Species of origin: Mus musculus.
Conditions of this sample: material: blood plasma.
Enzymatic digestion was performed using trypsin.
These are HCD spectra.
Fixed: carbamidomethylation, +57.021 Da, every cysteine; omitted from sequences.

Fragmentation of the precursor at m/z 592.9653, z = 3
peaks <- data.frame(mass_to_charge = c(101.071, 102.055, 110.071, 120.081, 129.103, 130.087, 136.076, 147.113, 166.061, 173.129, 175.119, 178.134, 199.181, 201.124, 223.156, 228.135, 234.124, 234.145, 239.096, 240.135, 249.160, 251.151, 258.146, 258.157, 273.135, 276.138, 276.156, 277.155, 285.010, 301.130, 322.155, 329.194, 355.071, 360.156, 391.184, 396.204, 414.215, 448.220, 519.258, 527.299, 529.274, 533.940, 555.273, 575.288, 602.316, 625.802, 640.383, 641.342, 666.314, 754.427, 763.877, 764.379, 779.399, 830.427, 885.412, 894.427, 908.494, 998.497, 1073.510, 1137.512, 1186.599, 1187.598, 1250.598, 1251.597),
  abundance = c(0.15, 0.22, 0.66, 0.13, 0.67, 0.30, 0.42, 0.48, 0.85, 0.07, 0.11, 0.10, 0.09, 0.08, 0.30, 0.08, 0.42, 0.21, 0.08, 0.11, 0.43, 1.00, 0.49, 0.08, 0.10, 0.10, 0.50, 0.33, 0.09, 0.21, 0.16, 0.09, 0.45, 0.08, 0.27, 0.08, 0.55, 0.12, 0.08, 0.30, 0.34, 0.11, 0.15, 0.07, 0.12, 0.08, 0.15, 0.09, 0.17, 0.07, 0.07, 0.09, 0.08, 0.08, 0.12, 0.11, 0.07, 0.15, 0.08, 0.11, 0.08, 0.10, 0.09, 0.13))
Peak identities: 147.113 y1 +K | 276.156 y2 +E | 391.184 y3 +N(deam) | 666.314 y5 +M(ox)K | 779.399 y6 +I | 894.427 y7 +D | 1137.512 y9 +NE | 1250.598 y10 +L | 625.802 y10^2 | 763.877 y12^2 +YL | 555.273 y13^3 +H | 251.151 b2 +IH | 414.215 b3 +Y | 527.299 b4 +L | 640.383 b5 +L | 754.427 b6 +N | 998.497 b8 +ED | 129.103 y1-18 | 130.087 y1-17 | 258.146 y2-18 | 602.316 y5-64 | 830.427 y7-64 | 1073.510 y9-64 | 1186.599 y10-64 | 396.204 b3-18 | 223.156 a2 | 228.135 int(LN) | 249.160 int(YL-28) | 273.135 int(HY-28) | 276.138 int(M(ox)K) | 277.155 int(YL) | 301.130 int(HY) | 102.055 immonium E | 110.071 immonium H | 136.076 immonium Y | 764.379 y12^2 13C | 1187.598 y10-64 13C | 1251.597 y10 13C
Leading candidate: IHYLLNEDIM(ox)KN(deam)EK, 99%
Formula: C78H125N19O26S
Theoretical neutral mass: 1775.8764 Da
Precursor error: -1.3 ppm
Intensity explained: 68%
Cleavages seen: 12 of 13
Protein match: Pregnancy zone protein (Pzp, Q61838)
Protein positions: 477-490
Organism: Mus musculus
Measured neutral mass: 1775.874 Da
Residues the ladder does not order: M10-K11